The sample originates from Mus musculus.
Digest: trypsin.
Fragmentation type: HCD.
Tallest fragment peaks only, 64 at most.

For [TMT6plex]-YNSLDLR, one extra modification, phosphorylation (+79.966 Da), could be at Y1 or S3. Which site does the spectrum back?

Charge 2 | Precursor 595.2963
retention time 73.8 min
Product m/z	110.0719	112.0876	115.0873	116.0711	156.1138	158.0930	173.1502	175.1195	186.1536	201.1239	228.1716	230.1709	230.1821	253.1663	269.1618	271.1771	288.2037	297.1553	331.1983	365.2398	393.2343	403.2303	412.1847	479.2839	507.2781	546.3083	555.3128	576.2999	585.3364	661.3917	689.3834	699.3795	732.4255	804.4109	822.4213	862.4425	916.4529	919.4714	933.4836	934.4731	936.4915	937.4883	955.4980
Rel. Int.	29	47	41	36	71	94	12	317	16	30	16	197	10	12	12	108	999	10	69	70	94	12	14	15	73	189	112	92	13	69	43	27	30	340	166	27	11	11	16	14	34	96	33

Modification site S3, peptide [TMT6plex]-YNS[Phospho]LDLR. A fit to b1 at 393.2343 and b2 at 507.2781 is obtained with S3 and not with Y1.

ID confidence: near certain, 99%
Peak annotations: y2 (288.2037) | b5-H3PO4 (804.4109) | y1 (175.1195) | whole tag (230.1709) | precursor-H3PO4++ (546.3083) | y2-NH3 (271.1771) | y1-NH3 (158.0930) | b1 (393.2343) | b3-H3PO4 (576.2999) | b2 (507.2781) | a1 (365.2398) | imm(R-NH3) (112.0876) | b4-H3PO4 (689.3834) | y6-H3PO4 (699.3795) | a2 (479.2839) | y5-H3PO4 (585.3364) | y3 (403.2303)